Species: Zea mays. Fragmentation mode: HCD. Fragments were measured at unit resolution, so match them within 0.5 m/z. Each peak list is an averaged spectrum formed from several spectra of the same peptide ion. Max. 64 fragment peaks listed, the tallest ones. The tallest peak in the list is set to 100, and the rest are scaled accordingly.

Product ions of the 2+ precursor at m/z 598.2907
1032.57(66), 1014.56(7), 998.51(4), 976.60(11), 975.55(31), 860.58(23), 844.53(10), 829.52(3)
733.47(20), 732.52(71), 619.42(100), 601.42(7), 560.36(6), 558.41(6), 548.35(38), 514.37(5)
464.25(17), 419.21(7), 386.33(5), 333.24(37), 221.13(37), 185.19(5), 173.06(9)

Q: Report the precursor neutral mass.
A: Neutral mass = 2 × (m/z − 1.00728) = 1194.567 Da.

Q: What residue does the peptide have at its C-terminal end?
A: Lysine, i.e. K.

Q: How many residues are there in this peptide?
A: 10 residues long.

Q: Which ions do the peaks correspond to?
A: 333.24 (y2 +WK), 548.35 (y4 +NT), 619.42 (y5 +A), 732.52 (y6 +L), 860.58 (y7 +Q), 975.55 (y8 +D), 1032.57 (y9 +G), 221.13 (b2 +YG), 464.25 (b4 +DQ), 601.42 (y5-H2O), 1014.56 (y9-H2O), 560.36 (b5-NH3), 733.47 (y6 isotope), 976.60 (y8 isotope)

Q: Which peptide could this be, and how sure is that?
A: YGDQLANTWK (very strong, 99%)

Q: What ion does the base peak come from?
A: That's y5 at m/z 619.42, in other words the last 5 residues (ANTWK), charge 1+.